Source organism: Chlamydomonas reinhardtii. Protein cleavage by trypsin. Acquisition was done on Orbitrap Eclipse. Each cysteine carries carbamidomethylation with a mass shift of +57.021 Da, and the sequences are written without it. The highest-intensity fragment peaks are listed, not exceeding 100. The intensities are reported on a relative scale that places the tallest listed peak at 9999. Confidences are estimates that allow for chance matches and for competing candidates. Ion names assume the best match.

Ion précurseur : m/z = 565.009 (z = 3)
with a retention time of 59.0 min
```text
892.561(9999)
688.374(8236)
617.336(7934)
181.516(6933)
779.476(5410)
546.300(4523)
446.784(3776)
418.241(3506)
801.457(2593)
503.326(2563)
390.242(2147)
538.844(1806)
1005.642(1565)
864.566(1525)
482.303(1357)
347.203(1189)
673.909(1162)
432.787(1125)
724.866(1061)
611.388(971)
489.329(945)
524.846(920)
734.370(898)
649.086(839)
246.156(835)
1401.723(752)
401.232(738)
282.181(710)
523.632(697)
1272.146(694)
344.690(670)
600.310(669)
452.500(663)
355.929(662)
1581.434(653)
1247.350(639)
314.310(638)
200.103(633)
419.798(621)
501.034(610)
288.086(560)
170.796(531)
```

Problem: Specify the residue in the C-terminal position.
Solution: The residue is arginine (R).

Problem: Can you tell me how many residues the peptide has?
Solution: Number of residues: 16.

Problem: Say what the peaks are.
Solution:
ion	m/z
y2	246.156
y3	347.203
y4	418.241
y5	546.300
y6	617.336
y7	688.374
y7^2	344.690
y8	801.457
y8^2	401.232
b5	611.388
b7	779.476
b7^2	390.242
b8	892.561
b8^2	446.784
b9	1005.642
b9^2	503.326
b10^2	538.844
b13^2	673.909
y6-NH3	600.310
a8	864.566
AQ internal	200.103
LPA internal	282.181

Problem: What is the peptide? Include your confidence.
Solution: LLRDLPALLAAQATAR 99%

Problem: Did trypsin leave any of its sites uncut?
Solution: Missed after R3; count 1.